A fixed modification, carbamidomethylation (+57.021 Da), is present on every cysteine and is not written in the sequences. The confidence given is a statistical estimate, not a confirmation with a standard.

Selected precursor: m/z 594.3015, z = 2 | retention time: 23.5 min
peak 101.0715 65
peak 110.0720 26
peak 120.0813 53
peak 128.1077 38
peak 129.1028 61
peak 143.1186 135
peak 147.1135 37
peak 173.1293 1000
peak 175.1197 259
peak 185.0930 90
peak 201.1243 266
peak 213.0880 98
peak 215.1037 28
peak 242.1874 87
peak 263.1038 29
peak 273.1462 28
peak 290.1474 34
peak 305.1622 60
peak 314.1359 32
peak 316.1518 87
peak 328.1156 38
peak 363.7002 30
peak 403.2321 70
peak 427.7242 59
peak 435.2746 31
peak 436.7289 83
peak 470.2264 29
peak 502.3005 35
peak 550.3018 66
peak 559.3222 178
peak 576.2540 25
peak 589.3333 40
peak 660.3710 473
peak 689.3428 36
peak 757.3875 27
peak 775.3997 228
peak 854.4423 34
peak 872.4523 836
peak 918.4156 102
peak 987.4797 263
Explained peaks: 175.1197 y_1; 290.1474 y_2; 403.2321 y_3; 502.3005 y_4; 559.3222 y_5; 660.3710 y_6; 775.3997 y_7; 872.4523 y_8; 436.7289 y_8++; 987.4797 y_9; 201.1243 b_2; 316.1518 b_3; 757.3875 y_7-H2O; 854.4423 y_8-H2O; 427.7242 y_8-H2O++; 173.1293 a_2; 185.0930 DP-CO internal; 213.0880 DP internal; 215.1037 VD internal; 314.1359 PDT internal; 328.1156 DPD internal; 470.2264 PDTGV internal
Matches: {"TVDPDTGVIDR": 0.99}
Elemental formula: C49H82N14O20
Mass error: +4.6 ppm
Share of listed intensity explained: 82%
Backbone bonds with an ion: 9 of 10
Taxon: Homo sapiens
Order not shown by the fragments: T1-V2

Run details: Derived from Homo sapiens. MS/MS fragmentation: HCD.